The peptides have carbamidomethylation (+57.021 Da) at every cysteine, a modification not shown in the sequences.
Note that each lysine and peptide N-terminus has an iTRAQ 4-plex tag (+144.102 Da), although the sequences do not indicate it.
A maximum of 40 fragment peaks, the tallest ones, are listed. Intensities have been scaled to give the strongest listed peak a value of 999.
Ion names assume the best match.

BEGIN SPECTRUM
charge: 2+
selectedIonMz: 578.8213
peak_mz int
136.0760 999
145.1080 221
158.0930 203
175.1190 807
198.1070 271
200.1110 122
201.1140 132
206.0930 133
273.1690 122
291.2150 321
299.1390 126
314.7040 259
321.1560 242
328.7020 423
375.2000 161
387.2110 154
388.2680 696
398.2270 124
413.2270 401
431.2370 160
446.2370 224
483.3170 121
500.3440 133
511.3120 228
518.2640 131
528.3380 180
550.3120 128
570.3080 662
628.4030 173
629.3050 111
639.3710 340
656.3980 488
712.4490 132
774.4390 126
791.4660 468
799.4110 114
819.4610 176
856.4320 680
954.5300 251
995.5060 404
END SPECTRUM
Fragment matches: 175.1190 = y1 +R, 629.3050 = y4 +QYY, 799.4110 = y6 +GL, 856.4320 = y7 +G, 528.3380 = b4, 656.3980 = b5 +Q, 328.7020 = b5^2, 819.4610 = b6 +Y, 158.0930 = y1-NH3, 321.1560 = y2-NH3, 398.2270 = b3-NH3, 511.3120 = b4-NH3, 639.3710 = b5-NH3, 500.3440 = a4, 628.4030 = a5, 791.4660 = a6, 570.3080 = precursor-NH3^2, 136.0760 = immonium Y, 145.1080 = cleaved tag
ID: RGGLQYYR - 0.99
Elemental formula: C49[13C]3H81N16[15N]O13; Precursor mass error: +0.8 ppm; Explained intensity: 60%; Backbone bonds with an ion: 6 of 7; Species: Mus musculus; Residues the ladder does not order: G3-L4

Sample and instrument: The sample comes from Mus musculus. Recorded for this sample: material: sperm; itraq mix: Cmtm4 knockout and wild type. For digestion, trypsin was used. Note that the instrument was Q Exactive.